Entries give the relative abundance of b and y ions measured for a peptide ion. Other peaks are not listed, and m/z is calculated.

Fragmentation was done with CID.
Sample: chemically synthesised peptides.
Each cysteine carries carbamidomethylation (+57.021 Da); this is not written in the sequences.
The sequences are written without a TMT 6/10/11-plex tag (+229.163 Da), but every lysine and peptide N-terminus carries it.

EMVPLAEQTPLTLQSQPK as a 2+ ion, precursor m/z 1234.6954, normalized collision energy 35
359.213	12	b1
376.276	4	y1
473.328	72	y2
490.253	62	b2
589.322	100	b3
601.387	7	y3
671.401	2	y10(2+)
686.374	6	b4
688.419	22	y4
799.459	33	b5
816.478	24	y5
870.496	33	b6
929.562	21	y6
940.538	8	y15(2+)
990.072	1	y16(2+)
999.538	38	b7
1030.609	23	y7
1127.597	45	b8
1143.693	5	y8
1240.746	38	y9
1325.697	2	b10
1341.794	29	y10
1438.781	11	b11
1469.853	22	y11
1539.829	11	b12
1598.895	23	y12
1652.913	9	b13
1669.932	16	y13
1780.972	10	b14
1783.016	3	y14
1868.004	5	b15
1880.069	85	y15
1979.137	11	y16
1996.062	20	b16

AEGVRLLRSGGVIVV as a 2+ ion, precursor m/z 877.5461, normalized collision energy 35
301.207	5	b1
330.239	1	y3
429.307	1	y4
430.250	14	b2
484.808	3	b7(2+)
487.271	4	b3
543.350	1	y6
562.859	9	b8(2+)
584.880	2	y11(2+)
586.340	6	b4
606.375	3	b9(2+)
634.414	2	y12(2+)
634.885	4	b10(2+)
662.925	56	y13(2+)
663.396	34	b11(2+)
712.930	17	b12(2+)
727.446	5	y14(2+)
742.441	10	b5
769.472	57	b13(2+)
786.483	6	y8
819.007	100	b14(2+)
855.525	9	b6
899.567	6	y9
968.609	4	b7
1012.651	15	y10
1124.710	2	b8
1168.752	2	y11
1267.821	1	y12
1324.842	9	y13
1325.785	5	b11
1453.885	1	y14
1537.938	1	b13

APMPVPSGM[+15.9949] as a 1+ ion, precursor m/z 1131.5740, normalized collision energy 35
398.260	2	b2
407.159	15	y4
529.301	26	b3
603.281	16	y6
626.353	3	b4
725.422	100	b5
831.374	50	y8
909.507	8	b7
966.528	16	b8

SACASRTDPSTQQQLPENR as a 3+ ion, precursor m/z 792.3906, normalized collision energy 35
289.162	2	y2
431.724	2	b6(2+)
482.248	1	b7(2+)
515.257	4	y4
539.761	100	b8(2+)
548.270	1	b3
619.307	2	b4
628.341	1	y5
706.339	1	b5
756.400	1	y6
810.386	1	b13(2+)
874.415	3	b14(2+)
930.957	3	b15(2+)
1044.005	9	b17(2+)
1078.515	3	b8
1101.026	1	b18(2+)
1297.650	27	y11

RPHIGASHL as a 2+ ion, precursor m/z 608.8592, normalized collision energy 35
269.161	11	y2
356.193	7	y3
367.701	2	y7(2+)
386.271	24	b1
395.748	5	b5(2+)
427.230	3	y4
431.266	9	b6(2+)
474.782	16	b7(2+)
483.324	4	b2
484.251	43	y5
543.312	100	b8(2+)
597.336	20	y6
620.383	9	b3
733.467	15	b4
734.394	6	y7
790.489	8	b5
831.447	28	y8
861.526	16	b6
948.558	8	b7
1085.617	1	b8

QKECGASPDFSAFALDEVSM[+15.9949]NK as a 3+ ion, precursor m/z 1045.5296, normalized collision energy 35
358.229	1	b1
376.276	5	y1
422.768	2	b3(2+)
490.319	12	y2
502.784	1	b4(2+)
531.294	2	b5(2+)
566.813	8	b6(2+)
590.808	2	y8(2+)
610.329	18	b7(2+)
637.354	8	y3
658.855	2	b8(2+)
699.860	1	y10(2+)
715.487	4	b2
716.369	70	b9(2+)
724.386	32	y4
789.903	14	b10(2+)
823.455	16	y5
833.419	10	b11(2+)
844.529	2	b3
852.429	1	y13(2+)
868.938	18	b12(2+)
942.472	32	b13(2+)
952.497	21	y6
958.469	10	y15(2+)
977.990	100	b14(2+)
1001.985	9	y16(2+)
1004.560	10	b4
1034.532	15	b15(2+)
1061.581	1	b5
1067.524	27	y7
1092.046	67	b16(2+)
1132.619	7	b6
1156.567	61	b17(2+)
1180.608	23	y8
1206.101	80	b18(2+)
1219.651	13	b7
1249.617	10	b19(2+)
1251.645	23	y9
1323.135	15	b20(2+)
1380.156	22	b21(2+)
1389.180	3	y21(2+)
1398.714	11	y10
1431.730	8	b9
1469.751	7	y11
1556.783	5	y12
1578.799	4	b10
1665.831	2	b11
1703.851	7	y13
1736.868	3	b12
1883.936	2	b13
1915.931	2	y15
1954.973	1	b14

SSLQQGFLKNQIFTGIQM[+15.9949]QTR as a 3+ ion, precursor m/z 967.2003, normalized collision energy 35
724.437	33	b9(2+)
773.435	17	b5
781.459	50	b10(2+)
845.488	67	b11(2+)
902.030	100	b12(2+)
975.564	33	b13(2+)
977.525	17	b7
1026.088	33	b14(2+)
1054.599	33	b15(2+)
1097.541	50	y9
1111.141	33	b16(2+)
1175.170	33	b17(2+)

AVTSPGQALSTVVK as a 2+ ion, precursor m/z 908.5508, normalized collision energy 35
301.207	22	b1
376.276	30	y1
400.276	30	b2
473.810	1	y7(2+)
475.344	27	y2
501.323	31	b3
574.413	12	y3
588.355	47	b4
614.877	2	y10(2+)
658.393	2	y11(2+)
675.460	15	y4
742.430	5	b6
762.492	35	y5
870.488	22	b7
875.576	26	y6
941.525	20	b8
946.613	21	y7
1054.609	21	b9
1074.672	5	y8
1131.693	9	y9
1141.641	8	b10
1228.746	100	y10
1242.689	6	b11
1315.778	27	y11
1341.758	11	b12
1416.826	31	y12
1440.826	20	b13
1515.894	10	y13